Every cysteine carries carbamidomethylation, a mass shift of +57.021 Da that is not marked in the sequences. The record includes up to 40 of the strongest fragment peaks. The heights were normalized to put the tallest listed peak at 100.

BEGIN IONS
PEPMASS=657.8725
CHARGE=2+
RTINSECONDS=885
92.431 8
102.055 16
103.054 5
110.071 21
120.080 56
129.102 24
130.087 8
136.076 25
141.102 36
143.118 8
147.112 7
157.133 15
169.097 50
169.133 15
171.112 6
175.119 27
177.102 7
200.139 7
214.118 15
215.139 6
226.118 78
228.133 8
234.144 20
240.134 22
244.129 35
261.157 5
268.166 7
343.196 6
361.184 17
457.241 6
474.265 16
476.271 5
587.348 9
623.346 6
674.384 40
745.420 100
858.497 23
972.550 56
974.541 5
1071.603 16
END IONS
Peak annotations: {"y1": 175.119, "y3": 361.184, "y4": 474.265, "y5": 587.348, "y6": 674.384, "y7": 745.420, "y8": 858.497, "y9": 972.550, "y10": 1071.603, "b3": 244.129, "b4": 343.196, "b5": 457.241, "b3-H2O": 226.118, "b7-H2O": 623.346, "internal IG-CO": 143.118, "internal IG": 171.112, "internal NI-CO": 200.139, "internal VN": 214.118, "internal NI": 228.133, "imm E": 102.055}
Putative IDs: {"GSVVNIASIIGER": 0.99}
Modified residues: none | Molecular formula: C56H99N17O19 | Theoretical neutral mass: 1313.7303 Da | Backbone bonds with an ion: 9 of 12 | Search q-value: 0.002 | Cleavage: one end was not made by the enzyme | Residues whose order the peaks leave open: G1-V3, G11-E12

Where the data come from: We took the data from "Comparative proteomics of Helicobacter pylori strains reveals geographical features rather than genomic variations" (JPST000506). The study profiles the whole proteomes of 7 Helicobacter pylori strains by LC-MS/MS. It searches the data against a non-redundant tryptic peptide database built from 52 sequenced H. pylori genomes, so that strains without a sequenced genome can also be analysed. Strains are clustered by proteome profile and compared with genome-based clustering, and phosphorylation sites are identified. Recorded for this sample: organism: Helicobacter pylori. Proteolysis: trypsin.